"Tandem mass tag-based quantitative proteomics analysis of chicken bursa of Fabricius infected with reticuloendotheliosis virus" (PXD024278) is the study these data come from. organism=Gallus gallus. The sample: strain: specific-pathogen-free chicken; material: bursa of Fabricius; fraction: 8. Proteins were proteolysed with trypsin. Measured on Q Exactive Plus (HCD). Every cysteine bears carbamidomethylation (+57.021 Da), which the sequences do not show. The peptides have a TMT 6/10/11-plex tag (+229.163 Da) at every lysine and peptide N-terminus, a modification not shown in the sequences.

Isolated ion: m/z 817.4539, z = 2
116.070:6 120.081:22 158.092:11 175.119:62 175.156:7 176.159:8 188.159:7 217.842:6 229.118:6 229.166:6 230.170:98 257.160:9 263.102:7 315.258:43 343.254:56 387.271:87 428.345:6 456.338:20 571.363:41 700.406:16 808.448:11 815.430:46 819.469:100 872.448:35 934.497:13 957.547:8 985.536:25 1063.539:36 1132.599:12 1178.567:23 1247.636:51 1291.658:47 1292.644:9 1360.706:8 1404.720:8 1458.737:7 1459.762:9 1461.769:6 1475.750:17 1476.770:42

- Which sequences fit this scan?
  #1 IIDEDGLFDLVR - 0.99

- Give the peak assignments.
  819.469 is y7, 230.170 is tag ion, 387.271 is y3, 175.119 is y1, 343.254 is b1, 1247.636 is b9, 1291.658 is y11, 815.430 is b5, 315.258 is a1, 571.363 is b3, 1063.539 is y9, 872.448 is b6, 985.536 is b7, 1178.567 is y10, 120.081 is immonium F, 456.338 is b2, 700.406 is b4, 934.497 is y8, 1132.599 is b8, 158.092 is y1-NH3, 808.448 is parent-H2O²⁺, 257.160 is y2-NH3, 1360.706 is b10, 957.547 is a7, 263.102 is internal FD, 229.118 is internal ID, 428.345 is a2